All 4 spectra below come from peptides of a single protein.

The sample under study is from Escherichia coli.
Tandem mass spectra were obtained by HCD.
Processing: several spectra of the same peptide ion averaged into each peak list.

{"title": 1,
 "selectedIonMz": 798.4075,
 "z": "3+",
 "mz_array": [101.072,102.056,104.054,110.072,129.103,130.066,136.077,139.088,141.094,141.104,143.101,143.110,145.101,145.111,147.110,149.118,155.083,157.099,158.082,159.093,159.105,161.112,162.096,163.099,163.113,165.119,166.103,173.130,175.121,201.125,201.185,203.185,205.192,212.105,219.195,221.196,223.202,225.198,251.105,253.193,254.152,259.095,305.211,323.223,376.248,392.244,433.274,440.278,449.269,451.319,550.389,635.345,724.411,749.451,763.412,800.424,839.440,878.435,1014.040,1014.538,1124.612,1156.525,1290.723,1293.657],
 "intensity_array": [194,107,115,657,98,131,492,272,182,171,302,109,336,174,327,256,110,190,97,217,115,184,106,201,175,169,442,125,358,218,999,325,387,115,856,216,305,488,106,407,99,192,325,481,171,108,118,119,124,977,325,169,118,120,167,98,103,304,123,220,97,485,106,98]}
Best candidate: (+304.21)-SGWQDYDISSGDDLVK(+304.21)
ID confidence: very high, 99%
Annotation:
101.072 imm. Q
136.077 imm. Y
159.093 imm. W
305.211 intact tag
392.244 b1+
449.269 b2+
451.319 y1+
550.389 y2+
635.345 b3+
763.412 b4+
878.435 b5+
1124.612 y8+
1156.525 b7+

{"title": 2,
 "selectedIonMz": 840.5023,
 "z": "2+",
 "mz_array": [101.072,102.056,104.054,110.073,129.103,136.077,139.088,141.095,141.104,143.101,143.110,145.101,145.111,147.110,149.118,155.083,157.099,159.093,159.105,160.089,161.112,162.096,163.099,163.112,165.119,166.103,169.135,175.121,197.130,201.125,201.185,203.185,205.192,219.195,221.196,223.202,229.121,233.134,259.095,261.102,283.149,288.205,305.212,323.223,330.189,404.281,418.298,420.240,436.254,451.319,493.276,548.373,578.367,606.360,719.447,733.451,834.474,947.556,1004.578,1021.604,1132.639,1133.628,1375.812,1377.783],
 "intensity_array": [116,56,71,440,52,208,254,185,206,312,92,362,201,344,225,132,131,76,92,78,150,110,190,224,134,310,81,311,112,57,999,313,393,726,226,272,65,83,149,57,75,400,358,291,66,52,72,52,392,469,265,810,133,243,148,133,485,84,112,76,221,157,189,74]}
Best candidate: (+304.21)-MGLLDIGQPK(+304.21)
ID confidence: very high, 99%
Annotation:
101.072 imm. Q
104.054 imm. M
305.212 intact tag
436.254 b1+
451.319 y1+
493.276 b2+
548.373 y2+
578.367 a3+
606.360 b3+
719.447 b4+
733.451 y4+
834.474 b5+
947.556 b6+
1004.578 b7+
1132.639 b8+
1133.628 b8+ isotope

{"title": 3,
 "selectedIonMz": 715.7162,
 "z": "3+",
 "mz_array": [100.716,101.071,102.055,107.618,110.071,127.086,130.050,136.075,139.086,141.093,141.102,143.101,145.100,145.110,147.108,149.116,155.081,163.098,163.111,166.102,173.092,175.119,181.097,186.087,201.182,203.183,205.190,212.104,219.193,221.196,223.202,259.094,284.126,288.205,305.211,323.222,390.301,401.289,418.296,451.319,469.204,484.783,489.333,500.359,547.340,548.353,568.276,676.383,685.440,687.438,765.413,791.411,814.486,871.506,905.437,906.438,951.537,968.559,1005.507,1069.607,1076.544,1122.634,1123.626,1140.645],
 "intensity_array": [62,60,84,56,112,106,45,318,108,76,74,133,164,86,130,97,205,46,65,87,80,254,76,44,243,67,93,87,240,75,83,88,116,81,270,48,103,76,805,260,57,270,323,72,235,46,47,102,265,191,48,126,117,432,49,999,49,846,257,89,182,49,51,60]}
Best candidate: (+304.21)-LEEDDVATPGEGQVLLR
ID confidence: very high, 99%
Annotation:
101.071 imm. Q
102.055 imm. E
127.086 PG-CO internal
145.100 AT-CO internal
155.081 PG internal
173.092 AT internal
175.119 y1+
186.087 GQ internal
259.094 EE internal
284.126 PGE internal
288.205 y2+
305.211 intact tag
390.301 a1+
401.289 y3+
418.296 b1+
469.204 PGEGQ internal
484.783 y9++
500.359 y4+
547.340 b2+
548.353 b2+ isotope
568.276 PGEGQV internal
676.383 b3+
685.440 y6+
791.411 b4+
814.486 y7+
871.506 y8+
906.438 b5+
951.537 y9-NH3+
968.559 y9+
1005.507 b6+
1069.607 y10+
1076.544 b7+
1122.634 y11-H2O+
1123.626 y11-NH3+
1140.645 y11+

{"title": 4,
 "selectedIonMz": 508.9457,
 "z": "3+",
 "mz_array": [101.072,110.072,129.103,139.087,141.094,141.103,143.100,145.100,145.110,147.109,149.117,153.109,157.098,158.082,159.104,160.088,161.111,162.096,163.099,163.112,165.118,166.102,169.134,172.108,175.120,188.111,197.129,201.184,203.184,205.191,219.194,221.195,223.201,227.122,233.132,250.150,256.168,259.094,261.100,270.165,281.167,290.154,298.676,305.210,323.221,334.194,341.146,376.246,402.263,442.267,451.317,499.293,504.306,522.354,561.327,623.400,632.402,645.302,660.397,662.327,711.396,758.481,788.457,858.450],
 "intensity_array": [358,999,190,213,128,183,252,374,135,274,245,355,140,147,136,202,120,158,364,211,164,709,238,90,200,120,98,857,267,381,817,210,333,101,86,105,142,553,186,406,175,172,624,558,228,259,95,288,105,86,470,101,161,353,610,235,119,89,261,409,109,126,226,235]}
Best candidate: (+304.21)-PHGAPVPENFR
ID confidence: very high, 99%
Annotation:
110.072 imm. H
175.120 y1+
270.165 b2++
298.676 b3++
305.210 intact tag
334.194 b4++
402.263 b1+
645.302 y5-NH3+
662.327 y5+
858.450 y7+

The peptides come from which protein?
NADPH-dependent curcumin reductase (curA, P76113).

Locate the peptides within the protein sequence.
PHGAPVPENFR (17-27), LEEDDVATPGEGQVLLR (28-44), SGWQDYDISSGDDLVK (100-115), MGLLDIGQPK (139-148).

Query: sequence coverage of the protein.
They cover 16% of the protein, 54 of its 345 residues.